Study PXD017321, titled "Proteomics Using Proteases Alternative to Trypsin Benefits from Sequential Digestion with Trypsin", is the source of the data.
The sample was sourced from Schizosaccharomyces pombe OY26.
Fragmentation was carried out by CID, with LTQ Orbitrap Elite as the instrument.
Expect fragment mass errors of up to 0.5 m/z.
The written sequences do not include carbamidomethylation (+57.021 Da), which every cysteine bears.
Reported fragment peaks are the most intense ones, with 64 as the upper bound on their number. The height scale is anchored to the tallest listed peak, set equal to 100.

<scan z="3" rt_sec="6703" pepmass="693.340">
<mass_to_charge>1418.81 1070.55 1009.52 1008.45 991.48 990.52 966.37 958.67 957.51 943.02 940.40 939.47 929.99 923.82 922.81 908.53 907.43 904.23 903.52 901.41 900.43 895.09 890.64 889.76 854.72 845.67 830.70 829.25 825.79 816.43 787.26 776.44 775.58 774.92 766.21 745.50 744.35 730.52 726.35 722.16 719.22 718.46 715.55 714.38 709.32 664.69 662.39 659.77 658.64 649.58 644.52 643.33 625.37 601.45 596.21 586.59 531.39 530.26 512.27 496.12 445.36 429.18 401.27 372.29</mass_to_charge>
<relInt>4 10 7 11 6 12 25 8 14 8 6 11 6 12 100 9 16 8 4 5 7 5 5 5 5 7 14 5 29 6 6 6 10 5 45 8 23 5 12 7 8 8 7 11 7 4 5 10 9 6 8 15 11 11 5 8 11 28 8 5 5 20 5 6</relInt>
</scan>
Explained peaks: 372.29: y3, 429.18: y4, 530.26: y5, 643.33: y6, 744.35: y7, 907.43: y8, 1008.45: y9, 903.52: y17 2+, 401.27: b4, 601.45: b6, 714.38: b7, 900.43: b9, 957.51: b10, 1070.55: b11, 718.46: b14 2+, 774.92: b15 2+, 825.79: b16 2+, 922.81: b18 2+, 966.37: b19 2+, 512.27: y5-H2O, 726.35: y7-H2O, 990.52: y9-H2O, 830.70: y16-H2O 2+, 929.99: y18-H2O 2+, 709.32: b14-H2O 2+, 766.21: b15-H2O 2+, 816.43: b16-H2O 2+, 625.37: y12 2+ or y6-H2O, 531.39: y5 isotope, 644.52: y6 isotope, 715.55: b7 isotope, 745.50: y7 isotope, 901.41: b9 isotope, 908.53: y8 isotope, 958.67: b10 isotope, 991.48: y9-H2O isotope, 1009.52: y9 isotope
Top candidate: NSAQSLIDAGITYTLTGHSE
P(correct): 99%
Explained intensity: 75% | Precursor neutral mass: 2076.998 Da